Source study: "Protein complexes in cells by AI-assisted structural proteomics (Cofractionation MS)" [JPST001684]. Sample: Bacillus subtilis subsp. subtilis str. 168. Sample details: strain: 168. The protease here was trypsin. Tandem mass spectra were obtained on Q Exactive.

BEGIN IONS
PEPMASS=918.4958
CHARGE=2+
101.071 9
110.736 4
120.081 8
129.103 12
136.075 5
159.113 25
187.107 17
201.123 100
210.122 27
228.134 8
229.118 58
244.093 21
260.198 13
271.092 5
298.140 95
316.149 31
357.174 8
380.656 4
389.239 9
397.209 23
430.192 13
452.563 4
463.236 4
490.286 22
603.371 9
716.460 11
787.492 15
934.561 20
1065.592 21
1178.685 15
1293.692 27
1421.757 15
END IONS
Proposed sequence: DISVQDLMFALLTELK
Confidence: 99%
Mods: none; Calculated mass: 1834.9750 Da; Error: +1.1 ppm; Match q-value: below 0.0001; Taxon: Bacillus subtilis; Observed mass: 1834.977 Da
Assignments: 260.198 y2; 389.239 y3; 490.286 y4; 603.371 y5; 716.460 y6; 787.492 y7; 934.561 y8; 1065.592 y9; 1178.685 y10; 1421.757 y12; 229.118 b2; 316.149 b3; 129.103 y1-H2O; 298.140 b3-H2O; 397.209 b4-H2O; 201.123 a2; 159.113 int SV-CO; 187.107 int SV; 228.134 int VQ; 244.093 int QD; 357.174 int QDL; 430.192 int SVQD; 463.236 int LMFA; 101.071 immonium Q; 120.081 immonium F